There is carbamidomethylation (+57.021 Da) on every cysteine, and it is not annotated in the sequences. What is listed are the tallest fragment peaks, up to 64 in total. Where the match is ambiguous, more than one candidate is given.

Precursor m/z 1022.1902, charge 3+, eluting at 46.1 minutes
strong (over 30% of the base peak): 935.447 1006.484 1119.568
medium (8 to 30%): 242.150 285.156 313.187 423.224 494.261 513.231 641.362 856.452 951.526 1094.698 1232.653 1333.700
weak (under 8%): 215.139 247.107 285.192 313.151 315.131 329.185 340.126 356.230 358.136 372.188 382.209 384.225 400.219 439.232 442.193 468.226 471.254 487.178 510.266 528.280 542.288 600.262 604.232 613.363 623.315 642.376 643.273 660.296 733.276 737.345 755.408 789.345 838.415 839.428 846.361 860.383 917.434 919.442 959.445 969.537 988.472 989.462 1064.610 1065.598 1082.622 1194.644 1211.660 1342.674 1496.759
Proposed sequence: AAVAASGLNTLLEGDGQYTLLAPTNEAFEK
Posterior probability: 99%
Not ruled out: none found
Formula: C135H214N34O47
Intensity explained: 82%
Bonds covered: 20 of 29
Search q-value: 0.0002
Order taken from the database: A1-V3, G14-Q17, P23-T24, N25-E26, F28-K30
Interpreted peaks: 423.224 is y3, 494.261 is y4, 737.345 is y6, 935.447 is y8, 468.226 is y8^2+, 1006.484 is y9, 1119.568 is y10, 1232.653 is y11, 1333.700 is y12, 1496.759 is y13, 242.150 is b3, 313.187 is b4, 384.225 is b5, 471.254 is b6, 528.280 is b7, 641.362 is b8, 755.408 is b9, 856.452 is b10, 969.537 is b11, 1082.622 is b12, 1211.660 is b13, 917.434 is y8-H2O, 988.472 is y9-H2O, 989.462 is y9-NH3, 510.266 is b7-H2O, 839.428 is b10-NH3, 951.526 is b11-H2O, 1064.610 is b12-H2O, 1065.598 is b12-NH3, 1194.644 is b13-NH3, 285.192 is a4, 356.230 is a5, 613.363 is a8, 215.139 is internal TL, 285.156 is internal GLN, 313.151 is internal PTN, 315.131 is internal NEA, 329.185 is internal LNT, 358.136 is internal GDGQ, 372.188 is internal SGLN, 442.193 is internal PTNE, 513.231 is internal PTNEA, 660.296 is internal PTNEAF

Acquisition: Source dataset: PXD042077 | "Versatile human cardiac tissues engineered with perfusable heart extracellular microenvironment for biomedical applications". Sample from Sus scrofa domesticus. Sample details: material: decellularized heart extracellular matrix hydrogel. Enzyme: trypsin. Mass spectrometer: Q Exactive HF. Fragmentation method: HCD.